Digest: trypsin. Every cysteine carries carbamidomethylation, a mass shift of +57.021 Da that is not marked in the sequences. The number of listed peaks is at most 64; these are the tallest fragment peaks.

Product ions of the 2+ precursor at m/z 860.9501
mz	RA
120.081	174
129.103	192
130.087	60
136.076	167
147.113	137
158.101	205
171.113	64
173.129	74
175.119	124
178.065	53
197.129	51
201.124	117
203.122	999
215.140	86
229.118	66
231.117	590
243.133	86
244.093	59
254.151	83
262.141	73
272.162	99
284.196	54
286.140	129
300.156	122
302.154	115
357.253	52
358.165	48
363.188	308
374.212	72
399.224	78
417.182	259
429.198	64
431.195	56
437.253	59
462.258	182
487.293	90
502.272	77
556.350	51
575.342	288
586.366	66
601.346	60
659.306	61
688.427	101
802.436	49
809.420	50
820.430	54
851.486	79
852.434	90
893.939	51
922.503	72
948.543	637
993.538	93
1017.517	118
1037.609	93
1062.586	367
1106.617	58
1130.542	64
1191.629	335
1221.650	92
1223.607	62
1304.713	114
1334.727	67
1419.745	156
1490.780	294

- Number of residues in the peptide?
  Number of residues: 15.

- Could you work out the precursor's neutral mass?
  The value is 1719.886 Da, the product of (m/z − 1.00728) and 2.

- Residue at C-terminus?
  Lysine (K)

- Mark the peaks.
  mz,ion
129.103,y1-H2O
130.087,y1-NH3
136.076,imm Y
147.113,y1
171.113,int VA
173.129,int VT-CO
201.124,int VT
203.122,a2
229.118,int DL
231.117,b2
243.133,int LE
244.093,int EN
262.141,y2
286.140,int VAD
300.156,int ADL
302.154,b3
358.165,int DLE
363.188,y3
399.224,int VADL
417.182,b4
429.198,int ADLE
462.258,y4
487.293,int PYIL
575.342,y5
586.366,int PYILV
659.306,b6
688.427,y6
851.486,y7
852.434,precursor-NH3 2+
948.543,y8
1062.586,y9
1191.629,y10
1304.713,y11
1419.745,y12
1490.780,y13

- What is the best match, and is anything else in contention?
  - MVADLENPYILVTDK, high, 90%
Probable co-eluting peptide: LTGLLDLALEKDYVR, charge 2, m/z 859.99; its peaks: y1 175.119, b2 215.140, b3 272.162, y3 437.253, y6 809.420, y7 922.503, y8 993.538, y9 1106.617, y10 1221.650